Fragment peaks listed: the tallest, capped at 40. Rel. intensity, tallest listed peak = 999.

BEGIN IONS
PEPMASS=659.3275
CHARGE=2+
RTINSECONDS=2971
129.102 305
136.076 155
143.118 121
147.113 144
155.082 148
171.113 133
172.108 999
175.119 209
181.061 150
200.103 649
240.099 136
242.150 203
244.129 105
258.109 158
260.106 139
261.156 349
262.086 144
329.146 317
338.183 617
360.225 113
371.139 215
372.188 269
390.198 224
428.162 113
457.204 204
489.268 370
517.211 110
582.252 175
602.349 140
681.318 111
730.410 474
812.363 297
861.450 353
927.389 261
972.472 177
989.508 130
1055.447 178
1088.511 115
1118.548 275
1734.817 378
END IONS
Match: [Carbamidomethyl]-AAEQMGAIVENK (leaning, 70%)
Precursor neutral mass: 1316.640 Da
Ion assignments:
a2: 172.108
b2: 200.103
y7: 730.410
y4: 489.268
y8: 861.450
y2: 261.156
b3: 329.146
y1-H2O: 129.102
b8-NH3: 812.363
y10: 1118.548
y3-H2O: 372.188
y3: 390.198
b4: 457.204
int(GAI): 242.150
int(EQ): 258.109
y1: 147.113
y5: 602.349
int(QM): 260.106
int(EQ-H2O): 240.099
y9: 989.508
y2-NH3: 244.129

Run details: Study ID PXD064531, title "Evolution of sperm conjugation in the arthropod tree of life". Sample details: organism: Cuerna striata; material: spermatostyles (pooled from several males); extract: SDS-PAGE gel slice, in-gel tryptic digest; fraction: gel slice 4. Enzyme: trypsin. The measurements were made on Orbitrap Fusion Lumos.